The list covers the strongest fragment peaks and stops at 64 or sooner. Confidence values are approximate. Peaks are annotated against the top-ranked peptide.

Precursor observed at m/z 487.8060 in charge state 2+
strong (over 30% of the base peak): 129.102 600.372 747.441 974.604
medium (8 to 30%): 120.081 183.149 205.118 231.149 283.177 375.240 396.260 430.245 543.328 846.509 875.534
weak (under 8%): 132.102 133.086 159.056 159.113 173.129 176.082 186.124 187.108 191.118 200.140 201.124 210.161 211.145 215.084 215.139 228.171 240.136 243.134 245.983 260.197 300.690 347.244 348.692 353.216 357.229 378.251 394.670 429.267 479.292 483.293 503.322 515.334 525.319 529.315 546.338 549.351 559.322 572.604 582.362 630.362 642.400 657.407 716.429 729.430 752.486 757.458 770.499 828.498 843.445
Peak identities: immonium F 120.08; internal IS-CO 173.13; internal GK 186.12; y2-H2O 187.11; internal IS 201.12; y2 205.12; b2-H2O 210.16; b2-NH3 211.15; y4-NH3^2 215.14; b2 228.17; internal PGK 283.18; y6^2 300.69; a3 347.24; b3-H2O 357.23; b3 375.24; internal PGKI 396.26; b8^2 429.27; internal FPGK 430.25; parent-NH3^2 479.29; internal PGKIS 483.29; y5 503.32; b5 529.32; y6-H2O 582.36; y6 600.37; b6 657.41; y7-H2O 729.43; y7 747.44; b7-H2O 752.49; b7 770.50; y8-H2O 828.50; y8 846.51; parent 974.60
Sequence: KVFPGKISV
Certainty: 99%
Competing matches: nothing close
Theoretical neutral mass: 973.5961 Da; Precursor error: +1.4 ppm; Backbone bonds with an ion: 8 of 8; Species: Homo sapiens; Observed mass: 973.597 Da

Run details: organism=Homo sapiens. Sample conditions: material: primary tumor tissue (colon); clinical group: colorectal adenocarcinoma; extract: HLA class I peptides (W6/32 immunoprecipitation). Enzyme: none (no digestion step). Analysis was carried out on Orbitrap Ascend.